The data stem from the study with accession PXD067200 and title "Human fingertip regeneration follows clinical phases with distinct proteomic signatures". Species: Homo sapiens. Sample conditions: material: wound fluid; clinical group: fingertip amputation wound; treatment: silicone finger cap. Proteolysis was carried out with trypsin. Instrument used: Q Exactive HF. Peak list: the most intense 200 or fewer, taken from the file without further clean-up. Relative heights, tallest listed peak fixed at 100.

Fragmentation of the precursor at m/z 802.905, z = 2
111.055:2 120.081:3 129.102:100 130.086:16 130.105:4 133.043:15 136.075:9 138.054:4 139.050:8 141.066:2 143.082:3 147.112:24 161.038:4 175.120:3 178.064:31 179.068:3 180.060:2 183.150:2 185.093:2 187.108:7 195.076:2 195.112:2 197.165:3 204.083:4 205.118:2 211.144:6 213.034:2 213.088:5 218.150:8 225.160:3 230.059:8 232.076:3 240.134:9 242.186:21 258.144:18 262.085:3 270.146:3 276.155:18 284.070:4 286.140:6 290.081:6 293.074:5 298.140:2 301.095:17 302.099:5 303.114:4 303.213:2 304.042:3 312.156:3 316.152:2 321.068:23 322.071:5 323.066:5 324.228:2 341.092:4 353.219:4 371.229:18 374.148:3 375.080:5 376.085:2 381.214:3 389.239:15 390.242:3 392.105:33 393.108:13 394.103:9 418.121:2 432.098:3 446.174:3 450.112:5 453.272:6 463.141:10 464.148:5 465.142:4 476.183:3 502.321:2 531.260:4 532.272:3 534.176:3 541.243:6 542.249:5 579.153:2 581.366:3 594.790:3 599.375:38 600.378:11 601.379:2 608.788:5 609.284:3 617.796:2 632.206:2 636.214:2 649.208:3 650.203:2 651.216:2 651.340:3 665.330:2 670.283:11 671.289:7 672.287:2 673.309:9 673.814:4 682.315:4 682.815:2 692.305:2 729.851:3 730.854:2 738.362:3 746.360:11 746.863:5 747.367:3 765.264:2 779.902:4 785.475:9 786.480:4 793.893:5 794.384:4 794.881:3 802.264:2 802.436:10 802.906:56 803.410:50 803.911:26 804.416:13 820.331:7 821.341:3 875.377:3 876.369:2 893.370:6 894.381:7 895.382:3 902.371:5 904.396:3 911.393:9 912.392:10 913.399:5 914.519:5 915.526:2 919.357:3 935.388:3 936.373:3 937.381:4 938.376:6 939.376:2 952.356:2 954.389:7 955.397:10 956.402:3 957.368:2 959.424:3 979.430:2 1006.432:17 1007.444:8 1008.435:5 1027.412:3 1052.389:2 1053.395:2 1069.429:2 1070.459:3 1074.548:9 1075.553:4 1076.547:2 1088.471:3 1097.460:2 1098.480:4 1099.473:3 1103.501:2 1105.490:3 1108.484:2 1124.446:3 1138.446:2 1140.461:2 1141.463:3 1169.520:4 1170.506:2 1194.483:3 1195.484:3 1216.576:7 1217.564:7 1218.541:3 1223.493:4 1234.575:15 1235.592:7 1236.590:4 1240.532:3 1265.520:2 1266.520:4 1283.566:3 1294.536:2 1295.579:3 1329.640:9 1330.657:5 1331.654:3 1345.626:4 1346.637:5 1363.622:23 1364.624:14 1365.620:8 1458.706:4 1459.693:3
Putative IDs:
1. LKEC(cam)C(cam)EK(cm)PLLEK - 75%
2. another sequence or form - 25%
Observed mass: 1603.795 Da
Matched peaks:
- y1, 147.112
- y2, 276.155
- y3, 389.239
- y4, 502.321
- y5, 599.375
- y6, 785.475
- y7, 914.519
- y8, 1074.548
- y9, 1234.575
- y9^2, 617.796
- y10, 1363.622
- y10^2, 682.315
- y11^2, 746.360
- b2, 242.186
- b3, 371.229
- b4, 531.260
- b6, 820.331
- b7, 1006.432
- b9, 1216.576
- b9^2, 608.788
- b10^2, 665.330
- b11, 1458.706
- b11^2, 729.851
- y1-H2O, 129.102
- y1-NH3, 130.086
- y2-H2O, 258.144
- y5-H2O, 581.366
- y10-H2O^2, 673.309
- b2-NH3, 225.160
- b3-H2O, 353.219
- precursor-H2O^2, 793.893
- precursor-NH3^2, 794.384
- precursor^2, 802.906
- int. PLL, 324.228
- int. EC(cam)C(cam)-H2O, 432.098
- int. EC(cam)C(cam), 450.112
- int. PLLE, 453.272
- int. C(cam)EK(cm), 476.183
- int. EC(cam)C(cam)E, 579.153
- int. C(cam)C(cam)EK(cm), 636.214
- imm. C(cam), 133.043
- y1-H2O iso1, 130.105
- y3 iso1, 390.242
- y5 iso1, 600.378
- y5 iso2, 601.379
- b9^2 iso1, 609.284
- y10-H2O^2 iso1, 673.814
- y10^2 iso1, 682.815
- y11^2 iso1, 746.863
- y11^2 iso2, 747.367
- y6 iso1, 786.480
- precursor-NH3^2 iso1, 794.881
- precursor^2 iso1, 803.410
- precursor^2 iso2, 803.911
- precursor^2 iso3, 804.416
- b6 iso1, 821.341
- y7 iso1, 915.526
- y8 iso1, 1075.553
- y8 iso2, 1076.547
- y10 iso1, 1364.624
- y10 iso2, 1365.620